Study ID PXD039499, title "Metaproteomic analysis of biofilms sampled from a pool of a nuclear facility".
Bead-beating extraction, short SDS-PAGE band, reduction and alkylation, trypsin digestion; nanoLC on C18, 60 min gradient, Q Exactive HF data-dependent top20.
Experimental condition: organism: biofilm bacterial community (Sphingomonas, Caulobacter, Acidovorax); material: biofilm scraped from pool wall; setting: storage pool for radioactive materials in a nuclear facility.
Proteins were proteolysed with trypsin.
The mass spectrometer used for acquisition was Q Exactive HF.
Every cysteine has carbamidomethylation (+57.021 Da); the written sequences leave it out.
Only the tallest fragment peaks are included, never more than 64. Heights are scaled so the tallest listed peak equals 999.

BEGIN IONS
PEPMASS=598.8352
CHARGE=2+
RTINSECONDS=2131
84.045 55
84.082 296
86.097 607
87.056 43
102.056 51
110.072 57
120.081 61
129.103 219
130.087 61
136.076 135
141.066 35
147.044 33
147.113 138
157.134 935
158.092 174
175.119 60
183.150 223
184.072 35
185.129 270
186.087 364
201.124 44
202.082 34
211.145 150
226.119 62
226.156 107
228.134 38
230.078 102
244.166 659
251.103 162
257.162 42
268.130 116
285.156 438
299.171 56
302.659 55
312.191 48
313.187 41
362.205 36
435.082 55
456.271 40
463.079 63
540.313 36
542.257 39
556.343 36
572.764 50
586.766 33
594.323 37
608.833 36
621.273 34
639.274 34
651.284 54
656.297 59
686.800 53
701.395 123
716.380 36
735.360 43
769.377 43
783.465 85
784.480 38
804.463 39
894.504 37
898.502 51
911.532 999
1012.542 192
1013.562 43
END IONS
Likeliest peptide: AINDGGLQAIPK 99%
Theoretical neutral mass: 1195.6561 Da
Mass error: -0.2 ppm
Intensity explained: 48%
Observed mass: 1195.656 Da
Order not shown by the fragments: A1-I2, G5-L7, A9-I10
Fragment ions:
147.113,y1
244.166,y2
556.343,y5
783.465,y8
898.502,y9
1012.542,y10
185.129,b2
299.171,b3
769.377,b8
129.103,y1-H2O
130.087,y1-NH3
226.156,y2-H2O
157.134,a2
228.134,int. GGL
230.078,int. DGG
313.187,int. LQA
84.045,imm Q-NH3
84.082,imm K-NH3
86.097,imm L/I
87.056,imm N